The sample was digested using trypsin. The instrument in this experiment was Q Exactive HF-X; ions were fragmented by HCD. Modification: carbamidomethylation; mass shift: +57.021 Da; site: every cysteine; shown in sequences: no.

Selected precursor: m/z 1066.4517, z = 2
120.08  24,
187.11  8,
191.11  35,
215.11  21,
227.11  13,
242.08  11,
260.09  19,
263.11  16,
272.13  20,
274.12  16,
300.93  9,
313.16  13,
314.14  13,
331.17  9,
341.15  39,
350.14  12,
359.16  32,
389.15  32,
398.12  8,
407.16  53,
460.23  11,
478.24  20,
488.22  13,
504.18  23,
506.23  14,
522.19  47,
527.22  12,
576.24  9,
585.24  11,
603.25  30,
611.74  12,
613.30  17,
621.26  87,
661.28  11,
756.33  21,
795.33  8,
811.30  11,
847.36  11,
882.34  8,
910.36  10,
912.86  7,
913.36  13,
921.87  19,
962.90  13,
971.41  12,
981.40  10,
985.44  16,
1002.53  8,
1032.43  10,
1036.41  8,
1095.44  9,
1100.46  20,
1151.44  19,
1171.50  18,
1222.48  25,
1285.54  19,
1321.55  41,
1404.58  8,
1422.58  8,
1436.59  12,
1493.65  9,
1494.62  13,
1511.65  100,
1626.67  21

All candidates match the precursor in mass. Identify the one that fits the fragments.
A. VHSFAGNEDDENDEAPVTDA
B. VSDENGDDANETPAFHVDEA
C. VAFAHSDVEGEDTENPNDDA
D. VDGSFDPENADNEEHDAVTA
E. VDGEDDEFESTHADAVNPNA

(D)
For the b and y ions, the match counts are 0 for A, 1 for B, 2 for C, 18 for D and 2 for E.

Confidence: 0.99
Fragment annotation: 120.08 immonium F, 187.11 a2, 191.11 y2, 215.11 b2, 227.11 int. PE, 242.08 int. DGS-H2O, 260.09 int. DGS, 263.11 int. FD, 272.13 b3, 331.17 a4, 341.15 b4-H2O, 350.14 int. SFD, 359.16 b4, 407.16 int. DGSF, 478.24 a5, 488.22 b5-H2O, 506.23 b5, 527.22 int. PENAD, 603.25 b6-H2O, 613.30 y6, 621.26 b6, 756.33 y14^2, 847.36 b8, 912.86 b17-H2O^2, 913.36 b17-NH3^2, 921.87 b17^2, 962.90 b18-NH3^2, 971.41 b18^2, 985.44 y9, 1032.43 b10, 1100.46 y10, 1171.50 y11, 1285.54 y12, 1493.65 y14-H2O, 1494.62 y14-NH3, 1511.65 y14, 1626.67 y15